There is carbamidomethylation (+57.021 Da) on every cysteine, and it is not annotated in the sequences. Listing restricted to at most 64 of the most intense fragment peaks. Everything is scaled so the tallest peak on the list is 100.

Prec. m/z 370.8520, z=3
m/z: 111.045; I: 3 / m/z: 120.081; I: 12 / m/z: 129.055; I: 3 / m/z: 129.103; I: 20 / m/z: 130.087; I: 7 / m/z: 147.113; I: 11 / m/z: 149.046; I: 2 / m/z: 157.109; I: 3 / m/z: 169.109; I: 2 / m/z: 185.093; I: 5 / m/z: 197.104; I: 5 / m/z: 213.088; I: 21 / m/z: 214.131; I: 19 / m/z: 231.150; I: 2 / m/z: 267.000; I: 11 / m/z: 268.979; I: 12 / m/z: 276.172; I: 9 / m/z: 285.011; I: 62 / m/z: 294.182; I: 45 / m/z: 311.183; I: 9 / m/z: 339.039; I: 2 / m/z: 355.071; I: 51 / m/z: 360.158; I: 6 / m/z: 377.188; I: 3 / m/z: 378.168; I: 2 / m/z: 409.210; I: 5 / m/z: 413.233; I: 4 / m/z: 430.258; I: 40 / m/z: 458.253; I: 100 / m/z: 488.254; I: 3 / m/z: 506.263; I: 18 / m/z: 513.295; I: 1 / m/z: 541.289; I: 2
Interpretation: RGPFM[Oxidation]PDFK
Match probability: 99%
Modifications: oxidation on M5 | Chemical formula: C51H75N13O13S | Error: +1.2 ppm | Bond coverage: 7 of 8 | Source protein: UDP-glucuronosyltransferase 3A2 (UGT3A2, Q3SY77) | Location: 60-68 | Taxon: Homo sapiens | Precursor neutral mass: 1109.534 Da | Residues whose order the peaks leave open: R1-G2
Annotated peaks:
* 458.25 = b_4
* 294.18 = y_2
* 430.26 = a_4
* 213.09 = PD internal
* 129.10 = y_1-18
* 214.13 = b_2
* 506.26 = y_4
* 120.08 = imm. F
* 147.11 = y_1
* 311.18 = b_3
* 276.17 = y_2-18
* 130.09 = y_1-17
* 360.16 = PDF internal
* 409.21 = y_3
* 197.10 = b_2-17
* 185.09 = PD-28 internal
* 488.25 = y_4-18
* 541.29 = b_5-64

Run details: The sample was taken from Homo sapiens. Proteins were digested with trypsin. Fragmentation technique: HCD.